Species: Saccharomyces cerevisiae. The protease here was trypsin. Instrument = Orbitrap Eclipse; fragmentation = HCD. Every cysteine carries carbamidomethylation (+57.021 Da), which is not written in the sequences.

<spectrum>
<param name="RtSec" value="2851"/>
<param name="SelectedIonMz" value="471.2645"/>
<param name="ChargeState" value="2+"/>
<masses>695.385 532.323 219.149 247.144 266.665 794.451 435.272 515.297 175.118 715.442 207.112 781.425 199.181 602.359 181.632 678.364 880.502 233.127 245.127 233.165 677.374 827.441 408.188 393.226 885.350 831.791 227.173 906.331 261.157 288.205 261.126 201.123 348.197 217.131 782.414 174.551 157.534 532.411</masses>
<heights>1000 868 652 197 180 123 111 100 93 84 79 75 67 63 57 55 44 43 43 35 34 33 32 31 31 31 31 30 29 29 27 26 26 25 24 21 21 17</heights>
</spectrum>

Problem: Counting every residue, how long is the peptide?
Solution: 7 residues in total.

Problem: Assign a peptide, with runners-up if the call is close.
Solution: FVYPFIR
Conf.: 99%

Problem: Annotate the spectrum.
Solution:
ion	m/z
y(1)	175.12
y(2)	288.21
y(3)	435.27
y(4)	532.32
y(4) 2+	266.67
y(5)	695.39
y(5) 2+	348.20
y(6)	794.45
b(2)	247.14
y(4)-NH3	515.30
y(5)-NH3	678.36
a(2)	219.15
internal PF-CO	217.13
internal FI-CO	233.17
internal PF	245.13
internal FI	261.16
internal YPF	408.19

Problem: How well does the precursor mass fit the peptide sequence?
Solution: A theoretical m/z of 471.2658 puts the error at -2.8 ppm.

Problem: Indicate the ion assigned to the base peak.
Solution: Identity of m/z 695.385: y(5) - the last 5 residues (YPFIR), charge 1+.

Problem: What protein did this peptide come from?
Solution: Peptide transporter PTR2 (PTR2, P32901), residues 407 to 413.